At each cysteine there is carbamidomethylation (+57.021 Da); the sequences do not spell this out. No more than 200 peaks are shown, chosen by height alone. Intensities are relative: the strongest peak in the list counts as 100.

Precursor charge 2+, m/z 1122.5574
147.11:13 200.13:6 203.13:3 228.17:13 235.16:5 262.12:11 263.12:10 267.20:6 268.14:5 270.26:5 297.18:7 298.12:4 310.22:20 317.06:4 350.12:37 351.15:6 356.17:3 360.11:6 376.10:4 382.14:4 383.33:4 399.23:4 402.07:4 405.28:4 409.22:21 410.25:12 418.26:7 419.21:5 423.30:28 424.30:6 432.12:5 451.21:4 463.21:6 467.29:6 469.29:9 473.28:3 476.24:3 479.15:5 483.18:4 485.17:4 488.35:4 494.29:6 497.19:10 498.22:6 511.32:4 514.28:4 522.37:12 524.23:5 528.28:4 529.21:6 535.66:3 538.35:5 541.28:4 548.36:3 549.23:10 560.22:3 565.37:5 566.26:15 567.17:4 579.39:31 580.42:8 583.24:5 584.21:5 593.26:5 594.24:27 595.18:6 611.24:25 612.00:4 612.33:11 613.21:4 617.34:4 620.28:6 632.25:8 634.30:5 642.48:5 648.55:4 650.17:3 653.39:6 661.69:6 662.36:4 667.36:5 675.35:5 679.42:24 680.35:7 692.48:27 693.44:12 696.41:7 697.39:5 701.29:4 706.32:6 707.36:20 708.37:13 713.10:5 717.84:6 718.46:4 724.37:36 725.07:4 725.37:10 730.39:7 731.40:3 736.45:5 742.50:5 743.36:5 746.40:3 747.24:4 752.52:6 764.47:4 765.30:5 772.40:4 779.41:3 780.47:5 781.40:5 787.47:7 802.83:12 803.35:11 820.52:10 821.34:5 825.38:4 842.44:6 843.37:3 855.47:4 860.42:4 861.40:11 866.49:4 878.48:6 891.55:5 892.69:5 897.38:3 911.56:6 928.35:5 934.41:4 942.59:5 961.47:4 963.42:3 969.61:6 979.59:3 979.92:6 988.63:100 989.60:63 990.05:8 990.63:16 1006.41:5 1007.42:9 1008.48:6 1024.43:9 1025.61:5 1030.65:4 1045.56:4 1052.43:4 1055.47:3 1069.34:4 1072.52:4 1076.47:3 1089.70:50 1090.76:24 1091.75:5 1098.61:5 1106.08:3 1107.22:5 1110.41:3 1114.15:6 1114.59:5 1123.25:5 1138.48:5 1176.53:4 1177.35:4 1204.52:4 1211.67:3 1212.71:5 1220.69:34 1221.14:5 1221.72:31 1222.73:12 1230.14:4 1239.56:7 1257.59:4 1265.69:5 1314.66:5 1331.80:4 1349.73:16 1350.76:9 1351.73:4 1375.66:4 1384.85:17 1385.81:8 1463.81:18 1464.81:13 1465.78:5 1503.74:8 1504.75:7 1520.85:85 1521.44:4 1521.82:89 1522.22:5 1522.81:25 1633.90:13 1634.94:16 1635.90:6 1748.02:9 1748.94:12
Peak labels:
y1 +K	147.11
y2 +Y	310.22
y3 +L	423.30
y4 +V	522.37
y5 +G	579.39
y6 +L	692.48
y7 +Q	820.52
y8 +A	891.55
y9 +P	988.63
y10 +T	1089.70
y11 +M	1220.69
y12 +E	1349.73
y13 +N	1463.81
y14 +G	1520.85
y15 +I	1633.90
y16 +N	1748.02
b2 +SD	203.13
b3 +F	350.12
b4 +F	497.19
b5 +N	611.24
b6 +I	724.37
b7 +G	781.40
b9 +NE	1024.43
y3-H2O	405.28
y12-H2O	1331.80
y14-NH3	1503.74
b4-H2O	479.15
b5-H2O	593.26
b5-NH3	594.24
b6-H2O	706.32
b6-NH3	707.36
b8-NH3	878.48
b9-H2O	1006.41
b9-NH3	1007.42
b10-NH3	1138.48
b11-NH3	1239.56
a4	469.29
a5	583.24
a6	696.41
b3 13C	351.15
y3 13C	424.30
y5 13C	580.42
b5-NH3 13C	595.18
y6 13C	693.44
y7 13C	821.34
y9 13C	989.60
b9-NH3 13C	1008.48
b9 13C	1025.61
y10 13C	1090.76
y12 13C	1350.76
y13 13C	1464.81
y14-NH3 13C	1504.75
y15 13C	1634.94
y16 13C	1748.94
Peptide matches: {"SDFFNIGNEMTPAQLGVLYK": "near certain"}
Modified residues: none; Elemental formula: C102H154N24O31S; Calculated mass: 2243.0933 Da; Precursor mass error: +3.1 ppm; Intensity explained: 49%; Cleavages seen: 18 of 19; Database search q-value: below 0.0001; Protein's organism: Nitrosopumilus maritimus

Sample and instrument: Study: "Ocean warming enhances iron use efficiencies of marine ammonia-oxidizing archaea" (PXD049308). Derived from Nitrosopumilus maritimus SCM1. Sample details: strain: SCM1; material: whole cells; medium: trace metal clean medium with 1 mM ammonia. The proteins were cleaved with trypsin. Mass spectrometer: Orbitrap Fusion. Fragments were measured at unit resolution, so match them within 0.5 m/z.